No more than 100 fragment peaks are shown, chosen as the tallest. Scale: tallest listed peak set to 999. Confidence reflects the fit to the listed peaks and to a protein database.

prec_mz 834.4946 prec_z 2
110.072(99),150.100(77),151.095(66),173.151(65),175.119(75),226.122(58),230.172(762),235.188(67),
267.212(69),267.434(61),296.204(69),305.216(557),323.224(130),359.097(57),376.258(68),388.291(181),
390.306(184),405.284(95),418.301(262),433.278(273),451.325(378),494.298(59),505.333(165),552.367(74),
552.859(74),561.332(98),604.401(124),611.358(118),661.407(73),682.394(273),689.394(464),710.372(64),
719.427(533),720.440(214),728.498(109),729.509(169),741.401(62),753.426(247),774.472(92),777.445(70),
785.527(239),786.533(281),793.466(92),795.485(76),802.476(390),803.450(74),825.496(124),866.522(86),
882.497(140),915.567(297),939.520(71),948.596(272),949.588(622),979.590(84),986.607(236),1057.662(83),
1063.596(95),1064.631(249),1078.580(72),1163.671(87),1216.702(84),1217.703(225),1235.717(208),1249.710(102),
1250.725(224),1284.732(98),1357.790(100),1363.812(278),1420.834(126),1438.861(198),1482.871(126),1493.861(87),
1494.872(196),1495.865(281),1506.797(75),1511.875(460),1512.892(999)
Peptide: [TMTpro]-QQQLLAAC[Carbamidomethyl]K[TMTpro]
Confidence: confident, 99%
Alternative assignments: none found
PTMs: a TMTpro tag on the N-terminus, carbamidomethylation on C8 and a TMTpro tag on K9
Monoisotopic mass: 1666.9686 Da
Mass error: +3.6 ppm
Observed mass: 1666.975 Da
What each peak is:
- y(1) +K[TMTpro], 451.325
- y(2) +C[Carbamidomethyl], 611.358
- y(3) +A, 682.394
- y(4) +A, 753.426
- y(5) +L, 866.522
- y(6) +L, 979.590
- y(8) +QQ, 1235.717
- b(1) +[TMTpro]-Q, 433.278
- b(2) +Q, 561.332
- b(3) +Q, 689.394
- b(4) +L, 802.476
- b(5) +L, 915.567
- b(6) +A, 986.607
- b(7) +A, 1057.662
- a(1), 405.284
- a(3), 661.407
- precursor-H2O(2+), 825.496
- intact tag, 305.216

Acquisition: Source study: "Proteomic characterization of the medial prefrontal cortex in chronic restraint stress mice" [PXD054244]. Taxonomy: Mus musculus. Sample details: material: medial prefrontal cortex. Proteolytic enzyme: trypsin. The mass spectrometer was Orbitrap Fusion Lumos.